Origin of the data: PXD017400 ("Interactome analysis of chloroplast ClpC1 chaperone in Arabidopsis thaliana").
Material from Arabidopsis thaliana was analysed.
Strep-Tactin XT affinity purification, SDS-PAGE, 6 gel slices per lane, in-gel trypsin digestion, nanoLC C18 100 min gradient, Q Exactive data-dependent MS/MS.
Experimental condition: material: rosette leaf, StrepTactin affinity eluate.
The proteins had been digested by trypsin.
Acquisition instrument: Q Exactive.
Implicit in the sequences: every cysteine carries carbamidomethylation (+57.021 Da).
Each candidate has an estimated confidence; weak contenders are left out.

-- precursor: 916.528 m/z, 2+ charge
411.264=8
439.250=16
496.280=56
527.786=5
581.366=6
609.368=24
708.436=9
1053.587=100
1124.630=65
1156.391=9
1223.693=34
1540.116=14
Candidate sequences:
- [Gln->pyro-Glu]-QTLLGLVAPPELVEELK - 0.90
Modifications: cyclisation to pyroglutamate on the N-terminus; Backbone bonds with an ion: 5 of 16; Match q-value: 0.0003; Neutral mass: 1831.041 Da; Residues whose order the peaks leave open: Q1-L4, P9-K17
Ion assignments:
1053.587,y9
1124.630,y10
496.280,b5
1223.693,y11
609.368,b6
439.250,b4
708.436,b7
411.264,a4
581.366,a6